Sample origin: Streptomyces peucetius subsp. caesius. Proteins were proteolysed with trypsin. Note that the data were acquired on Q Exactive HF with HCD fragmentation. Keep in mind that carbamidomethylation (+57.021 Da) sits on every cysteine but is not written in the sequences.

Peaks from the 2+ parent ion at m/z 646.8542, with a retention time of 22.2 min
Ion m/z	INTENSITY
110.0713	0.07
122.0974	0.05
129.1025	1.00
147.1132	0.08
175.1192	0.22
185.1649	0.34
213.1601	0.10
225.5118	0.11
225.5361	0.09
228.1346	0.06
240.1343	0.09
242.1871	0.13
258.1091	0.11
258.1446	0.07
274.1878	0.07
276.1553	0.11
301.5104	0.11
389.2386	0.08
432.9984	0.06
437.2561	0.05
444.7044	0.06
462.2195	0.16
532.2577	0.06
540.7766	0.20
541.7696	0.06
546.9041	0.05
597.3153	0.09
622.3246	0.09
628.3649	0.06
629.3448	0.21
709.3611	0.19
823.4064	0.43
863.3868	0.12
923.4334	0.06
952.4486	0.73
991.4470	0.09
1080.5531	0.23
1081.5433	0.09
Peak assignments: 175.1192 [y1]; 185.1649 [a2]; 213.1601 [b2]; 240.1343 [KE-H2O internal]; 242.1871 [LK internal]; 258.1446 [KE internal]; 274.1878 [y2]; 437.2561 [y3]; 532.2577 [y9-NH3²⁺]; 540.7766 [y9²⁺]; 597.3153 [y10²⁺]; 709.3611 [y6]; 823.4064 [y7]; 952.4486 [y8]; 1080.5531 [y9]
Putative peptide: VLKENSANYVR
Est. probability: 0.99
Modified residues: none; Calculated mass: 1291.6884 Da; Backbone bonds with an ion: 8 of 10; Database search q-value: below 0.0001; Measured neutral mass: 1291.694 Da; Order taken from the database: S6-N8